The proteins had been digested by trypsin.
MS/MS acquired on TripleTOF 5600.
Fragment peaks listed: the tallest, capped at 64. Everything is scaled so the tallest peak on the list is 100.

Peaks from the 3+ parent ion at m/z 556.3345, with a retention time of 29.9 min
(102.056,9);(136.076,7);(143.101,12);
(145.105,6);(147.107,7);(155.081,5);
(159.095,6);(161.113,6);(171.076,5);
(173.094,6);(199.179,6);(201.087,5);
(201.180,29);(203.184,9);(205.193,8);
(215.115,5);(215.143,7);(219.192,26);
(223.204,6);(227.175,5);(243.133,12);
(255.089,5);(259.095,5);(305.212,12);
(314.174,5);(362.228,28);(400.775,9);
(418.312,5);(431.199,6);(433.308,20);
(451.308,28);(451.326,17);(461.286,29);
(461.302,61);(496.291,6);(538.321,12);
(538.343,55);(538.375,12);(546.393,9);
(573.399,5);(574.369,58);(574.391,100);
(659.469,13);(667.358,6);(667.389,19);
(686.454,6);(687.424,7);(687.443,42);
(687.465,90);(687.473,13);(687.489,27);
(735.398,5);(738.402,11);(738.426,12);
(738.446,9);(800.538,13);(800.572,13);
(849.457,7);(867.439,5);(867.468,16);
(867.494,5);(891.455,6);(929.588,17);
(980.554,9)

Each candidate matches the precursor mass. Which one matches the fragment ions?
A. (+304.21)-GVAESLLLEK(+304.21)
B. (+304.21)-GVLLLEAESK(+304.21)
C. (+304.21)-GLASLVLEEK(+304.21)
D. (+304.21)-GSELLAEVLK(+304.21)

Result: B, (+304.21)-GVLLLEAESK(+304.21). Matched ions (b and y): 3 for A, 12 for B, 3 for C and 2 for D.

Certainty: 99%
Peaks accounted for:
Imm-E	102.056
intact tag	305.212
LEA internal	314.174
b1	362.228
a2	433.308
y1	451.326
b2	461.302
y7-H2O(2+)	538.321
y2	538.343
a3	546.393
b3	574.391
a4	659.469
y3	667.389
b4	687.473
y4	738.426
b5	800.538
y5-H2O	849.457
y5	867.468
b6	929.588
y6	980.554